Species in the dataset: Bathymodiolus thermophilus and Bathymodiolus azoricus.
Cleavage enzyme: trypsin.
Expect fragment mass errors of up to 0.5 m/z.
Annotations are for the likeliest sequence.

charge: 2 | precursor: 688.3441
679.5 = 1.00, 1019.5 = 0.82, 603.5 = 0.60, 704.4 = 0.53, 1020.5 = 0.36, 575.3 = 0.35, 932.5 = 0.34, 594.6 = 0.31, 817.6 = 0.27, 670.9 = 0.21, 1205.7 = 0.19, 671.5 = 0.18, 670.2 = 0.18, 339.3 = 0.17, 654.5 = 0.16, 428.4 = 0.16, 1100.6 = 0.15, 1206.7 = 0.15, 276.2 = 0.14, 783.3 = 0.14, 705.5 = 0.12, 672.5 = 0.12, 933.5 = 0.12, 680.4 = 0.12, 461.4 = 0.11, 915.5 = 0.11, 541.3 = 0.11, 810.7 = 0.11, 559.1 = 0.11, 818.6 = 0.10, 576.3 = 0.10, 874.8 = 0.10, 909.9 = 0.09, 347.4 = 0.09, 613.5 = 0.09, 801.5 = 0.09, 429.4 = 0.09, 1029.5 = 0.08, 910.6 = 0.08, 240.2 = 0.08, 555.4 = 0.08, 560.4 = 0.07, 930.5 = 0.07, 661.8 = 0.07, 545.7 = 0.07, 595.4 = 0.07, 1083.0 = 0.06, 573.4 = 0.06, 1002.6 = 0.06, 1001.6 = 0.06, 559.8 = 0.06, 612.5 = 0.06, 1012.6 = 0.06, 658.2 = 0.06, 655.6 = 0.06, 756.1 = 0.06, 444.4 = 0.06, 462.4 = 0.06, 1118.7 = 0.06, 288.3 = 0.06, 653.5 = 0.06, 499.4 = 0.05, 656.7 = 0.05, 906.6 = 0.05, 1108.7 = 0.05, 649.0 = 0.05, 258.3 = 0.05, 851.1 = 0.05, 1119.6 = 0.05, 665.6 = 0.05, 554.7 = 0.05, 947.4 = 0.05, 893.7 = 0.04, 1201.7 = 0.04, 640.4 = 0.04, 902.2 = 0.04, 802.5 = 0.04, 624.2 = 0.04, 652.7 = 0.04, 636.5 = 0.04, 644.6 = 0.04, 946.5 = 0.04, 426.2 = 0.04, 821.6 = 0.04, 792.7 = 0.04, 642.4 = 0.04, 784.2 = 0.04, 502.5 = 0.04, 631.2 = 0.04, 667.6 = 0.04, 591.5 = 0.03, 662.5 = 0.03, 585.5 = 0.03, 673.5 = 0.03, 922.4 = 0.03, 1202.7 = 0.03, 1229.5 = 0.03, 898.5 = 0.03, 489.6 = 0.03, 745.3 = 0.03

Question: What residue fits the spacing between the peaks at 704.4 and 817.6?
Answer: The gap equals 113.2 and corresponds to leucine or isoleucine (L/I), which has a residue mass of 113.1.

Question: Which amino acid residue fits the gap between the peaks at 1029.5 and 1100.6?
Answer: That is a gap of 71.1, so it matches alanine (A) (residue mass 71.0).

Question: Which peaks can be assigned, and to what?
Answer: {"276.2": "y2 +TR", "347.4": "y3 +A", "461.4": "y4 +N", "575.3": "y5 +N", "704.4": "y6 +E", "817.6": "y7 +L", "932.5": "y8 +D", "1019.5": "y9 +S", "1118.7": "y10 +V", "1205.7": "y11 +S", "603.5": "y11^2", "672.5": "b7", "801.5": "b8 +E", "915.5": "b9 +N", "1029.5": "b10 +N", "1100.6": "b11 +A", "1201.7": "b12 +T", "1002.6": "y9-17", "594.6": "y11-18^2", "240.2": "b3-18", "339.3": "b4-18", "541.3": "b6-18", "654.5": "b7-18", "898.5": "b9-17", "1012.6": "b10-17", "679.5": "parent-18^2", "576.3": "y5 13C", "655.6": "b7-18 13C", "673.5": "b7 13C", "705.5": "y6 13C", "802.5": "b8 13C", "818.6": "y7 13C", "933.5": "y8 13C", "1020.5": "y9 13C", "1119.6": "y10 13C", "1202.7": "b12 13C", "1206.7": "y11 13C"}

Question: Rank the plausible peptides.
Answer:
1. AVSVSDLENNATR [0.99]